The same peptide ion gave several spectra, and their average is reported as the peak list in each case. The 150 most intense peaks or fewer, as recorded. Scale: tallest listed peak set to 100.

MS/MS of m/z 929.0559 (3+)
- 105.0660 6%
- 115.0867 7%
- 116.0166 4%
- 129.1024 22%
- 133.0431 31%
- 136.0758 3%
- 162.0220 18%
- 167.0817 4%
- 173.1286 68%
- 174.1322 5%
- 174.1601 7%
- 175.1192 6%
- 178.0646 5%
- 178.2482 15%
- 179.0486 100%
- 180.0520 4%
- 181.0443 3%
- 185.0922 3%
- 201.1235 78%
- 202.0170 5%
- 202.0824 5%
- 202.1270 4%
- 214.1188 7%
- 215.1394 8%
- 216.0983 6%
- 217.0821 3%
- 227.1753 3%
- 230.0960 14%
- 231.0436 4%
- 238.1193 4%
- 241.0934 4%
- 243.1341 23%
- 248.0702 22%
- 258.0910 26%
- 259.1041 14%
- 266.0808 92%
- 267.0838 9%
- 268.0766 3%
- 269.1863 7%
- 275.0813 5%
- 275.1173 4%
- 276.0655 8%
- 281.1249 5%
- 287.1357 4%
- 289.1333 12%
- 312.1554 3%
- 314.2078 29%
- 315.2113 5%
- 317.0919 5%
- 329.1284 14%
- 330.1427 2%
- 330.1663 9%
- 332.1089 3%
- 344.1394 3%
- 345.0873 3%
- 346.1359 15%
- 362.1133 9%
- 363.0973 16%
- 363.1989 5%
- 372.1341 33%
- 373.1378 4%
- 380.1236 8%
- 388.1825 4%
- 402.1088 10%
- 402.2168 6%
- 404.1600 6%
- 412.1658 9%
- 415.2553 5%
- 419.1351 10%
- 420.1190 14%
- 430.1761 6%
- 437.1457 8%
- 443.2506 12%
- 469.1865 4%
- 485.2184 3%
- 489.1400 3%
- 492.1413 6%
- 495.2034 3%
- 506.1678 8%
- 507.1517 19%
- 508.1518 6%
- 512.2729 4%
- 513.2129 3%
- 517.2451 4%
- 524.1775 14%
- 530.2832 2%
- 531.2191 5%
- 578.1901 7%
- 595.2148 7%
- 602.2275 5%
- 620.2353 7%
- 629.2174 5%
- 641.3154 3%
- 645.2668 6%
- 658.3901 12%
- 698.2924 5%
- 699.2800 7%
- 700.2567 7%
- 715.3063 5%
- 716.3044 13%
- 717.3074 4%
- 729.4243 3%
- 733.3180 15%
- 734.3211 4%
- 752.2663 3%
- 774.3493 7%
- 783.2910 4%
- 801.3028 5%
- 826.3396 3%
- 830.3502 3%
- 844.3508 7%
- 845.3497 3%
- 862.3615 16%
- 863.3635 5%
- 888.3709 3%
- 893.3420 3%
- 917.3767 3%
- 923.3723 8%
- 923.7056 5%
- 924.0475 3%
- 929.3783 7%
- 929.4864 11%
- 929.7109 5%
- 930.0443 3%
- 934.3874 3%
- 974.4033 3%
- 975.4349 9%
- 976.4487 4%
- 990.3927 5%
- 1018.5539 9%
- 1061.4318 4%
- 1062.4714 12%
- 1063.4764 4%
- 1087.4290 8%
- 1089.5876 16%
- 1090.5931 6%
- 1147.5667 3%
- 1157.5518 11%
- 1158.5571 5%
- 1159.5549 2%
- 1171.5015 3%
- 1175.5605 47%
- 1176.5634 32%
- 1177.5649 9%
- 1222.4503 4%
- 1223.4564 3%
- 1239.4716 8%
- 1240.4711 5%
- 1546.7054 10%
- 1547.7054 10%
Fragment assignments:
m/z 179.0486: y1
m/z 266.0808: y2
m/z 380.1236: y3
m/z 437.1457: y4
m/z 524.1775: y5
m/z 595.2148: y6
m/z 1239.4716: y12
m/z 862.3615: y23+++
m/z 201.1235: b2
m/z 314.2078: b3
m/z 443.2506: b4
m/z 530.2832: b5
m/z 774.3493: b7
m/z 934.3874: b8
m/z 1062.4714: b9
m/z 1175.5605: b10
m/z 248.0702: y2-H2O
m/z 362.1133: y3-H2O
m/z 363.0973: y3-NH3
m/z 419.1351: y4-H2O
m/z 420.1190: y4-NH3
m/z 506.1678: y5-H2O
m/z 507.1517: y5-NH3
m/z 578.1901: y6-NH3
m/z 893.3420: y9-H2O
m/z 1222.4503: y12-NH3
m/z 512.2729: b5-H2O
m/z 641.3154: b6-H2O
m/z 1157.5518: b10-H2O
m/z 173.1286: a2
m/z 415.2553: a4
m/z 1147.5667: a10
m/z 923.3723: p-NH3+++
m/z 202.0824: int. NS
m/z 215.1394: int. LE-CO
m/z 216.0983: int. TN
m/z 217.0821: int. ES
m/z 227.1753: int. LL
m/z 230.0960: int. PC(cam)-CO
m/z 241.0934: int. SGN-H2O
m/z 243.1341: int. LE
m/z 258.0910: int. PC(cam)
m/z 259.1041: int. SGN
m/z 275.0813: int. C(cam)N
m/z 276.0655: int. DC(cam)
m/z 287.1357: int. TNA
m/z 289.1333: int. C(cam)K
m/z 312.1554: int. LES-H2O
m/z 329.1284: int. PC(cam)A
m/z 330.1427: int. NASG
m/z 330.1663: int. LES
m/z 332.1089: int. SED
m/z 346.1359: int. SGNS
m/z 372.1341: int. PC(cam)N
m/z 388.1825: int. ATTN
m/z 402.2168: int. C(cam)KL
m/z 404.1600: int. DC(cam)K
m/z 430.1761: int. PC(cam)AT
m/z 469.1865: int. PC(cam)NP
m/z 485.2184: int. LPC(cam)N
m/z 492.1413: int. SEDC(cam)
m/z 517.2451: int. DC(cam)KL
m/z 531.2191: int. PC(cam)ATT
m/z 629.2174: int. PC(cam)NPC(cam)
m/z 645.2668: int. PC(cam)ATTN
m/z 700.2567: int. PC(cam)NPC(cam)A
m/z 133.0431: imm C(cam)
m/z 174.1322: a2 13C
m/z 180.0520: y1 13C
m/z 202.1270: b2 13C
m/z 267.0838: y2 13C
m/z 315.2113: b3 13C
m/z 373.1378: int. PC(cam)N 13C
m/z 508.1518: y5-NH3 13C
m/z 923.7056: p-NH3+++ 13C
m/z 924.0475: p-NH3+++ 13C2
m/z 1063.4764: b9 13C
m/z 1158.5571: b10-H2O 13C
m/z 1159.5549: b10-H2O 13C2
m/z 1176.5634: b10 13C
m/z 1177.5649: b10 13C2
m/z 1223.4564: y12-NH3 13C
m/z 1240.4711: y12 13C
Best match: SLLESEDC(cam)KLPC(cam)NPC(cam)ATTNASGNSC(cam)
Certainty: high
Other contenders: none found
Modified residues: carbamidomethylation on C8, carbamidomethylation on C12, carbamidomethylation on C15 and carbamidomethylation on C25
Intensity explained: 72%
Source protein: Keratin, type I cuticular Ha4 (KRT34, O76011)
Order not shown by the fragments: S1-L2, E6-D7, P11-N13, P14-N19

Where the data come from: Species: Homo sapiens. Fragmentation technique: HCD.